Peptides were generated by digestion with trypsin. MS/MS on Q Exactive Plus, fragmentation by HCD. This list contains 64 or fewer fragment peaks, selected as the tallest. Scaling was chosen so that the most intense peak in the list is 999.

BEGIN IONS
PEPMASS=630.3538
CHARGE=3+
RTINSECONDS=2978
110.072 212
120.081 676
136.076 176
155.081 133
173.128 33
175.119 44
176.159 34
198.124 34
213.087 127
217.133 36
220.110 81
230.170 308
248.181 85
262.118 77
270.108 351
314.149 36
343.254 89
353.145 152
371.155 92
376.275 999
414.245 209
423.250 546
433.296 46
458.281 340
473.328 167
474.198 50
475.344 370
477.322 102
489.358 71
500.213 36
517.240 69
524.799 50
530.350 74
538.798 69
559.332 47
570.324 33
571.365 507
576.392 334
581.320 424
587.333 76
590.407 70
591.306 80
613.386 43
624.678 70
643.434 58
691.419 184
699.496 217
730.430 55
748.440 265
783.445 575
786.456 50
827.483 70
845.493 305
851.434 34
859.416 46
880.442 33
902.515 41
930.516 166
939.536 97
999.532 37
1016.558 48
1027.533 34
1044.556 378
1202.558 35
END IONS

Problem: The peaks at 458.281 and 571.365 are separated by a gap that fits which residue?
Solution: The two peaks differ by 113.084; this matches leucine or isoleucine (L/I), residue mass 113.084.

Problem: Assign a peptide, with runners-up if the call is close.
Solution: (tmt)-LDLPDFNPGDTVK(tmt)
Confidence: 99%

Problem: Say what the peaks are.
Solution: y1+ (376.275); y2+ (475.344); y3+ (576.392); y4+ (691.419); y5+ (748.440); y6+ (845.493); y6++ (423.250); b1+ (343.254); b2+ (458.281); b3+ (571.365); b5+ (783.445); b6+ (930.516); b7+ (1044.556); y5-H2O+ (730.430); y6-H2O+ (827.483); y6-H2O++ (414.245); b7-NH3+ (1027.533); a6+ (902.515); a7+ (1016.558); precursor-NH3+++ (624.678); internal-PG (155.081); internal-PD (213.087); internal-FN (262.118); internal-PGD (270.108); internal-PGDT (371.155); internal-PDFN (474.198); imm. F (120.081); tag ion (230.170)